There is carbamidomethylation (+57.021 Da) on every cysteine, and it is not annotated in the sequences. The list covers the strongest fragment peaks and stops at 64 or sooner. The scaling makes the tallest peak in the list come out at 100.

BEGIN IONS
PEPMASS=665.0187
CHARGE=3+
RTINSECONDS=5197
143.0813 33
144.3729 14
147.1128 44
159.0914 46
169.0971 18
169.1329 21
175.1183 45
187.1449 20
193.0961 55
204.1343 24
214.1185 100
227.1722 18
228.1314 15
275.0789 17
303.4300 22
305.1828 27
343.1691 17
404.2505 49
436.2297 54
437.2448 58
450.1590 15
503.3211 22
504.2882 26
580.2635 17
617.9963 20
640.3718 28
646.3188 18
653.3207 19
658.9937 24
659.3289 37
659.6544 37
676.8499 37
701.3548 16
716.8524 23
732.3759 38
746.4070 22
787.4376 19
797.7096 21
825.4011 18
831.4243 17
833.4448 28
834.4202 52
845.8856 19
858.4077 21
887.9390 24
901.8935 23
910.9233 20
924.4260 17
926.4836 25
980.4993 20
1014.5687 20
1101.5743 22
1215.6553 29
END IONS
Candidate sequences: {"AAALWQHNSNLFHVVTGK": 0.99}
PTMs: none | Elemental formula: C91H137N27O24 | Matched intensity: 36% | Backbone bonds with an ion: 12 of 17 | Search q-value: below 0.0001 | Measured neutral mass: 1992.034 Da | Order taken from the database: L4-Q6, N8-S9, N10-L11
Peak annotations:
| m/z | ion |
|---|---|
| 147.1128 | y1 |
| 204.1343 | y2 |
| 305.1828 | y3 |
| 404.2505 | y4 |
| 503.3211 | y5 |
| 640.3718 | y6 |
| 787.4376 | y7 |
| 1014.5687 | y9 |
| 1215.6553 | y11 |
| 676.8499 | y12^2 |
| 143.0813 | b2 |
| 214.1185 | b3 |
| 732.3759 | y13-NH3^2 |
| 825.4011 | y14-NH3^2 |
| 159.0914 | Imm-W |

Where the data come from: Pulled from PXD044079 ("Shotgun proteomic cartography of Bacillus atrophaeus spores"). Organism(s): Bacillus atrophaeus ATCC 9372. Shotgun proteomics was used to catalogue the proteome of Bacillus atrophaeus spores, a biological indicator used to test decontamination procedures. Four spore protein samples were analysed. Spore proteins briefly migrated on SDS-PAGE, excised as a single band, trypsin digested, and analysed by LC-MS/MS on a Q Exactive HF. The sample was digested using trypsin. Spectra from Q Exactive HF.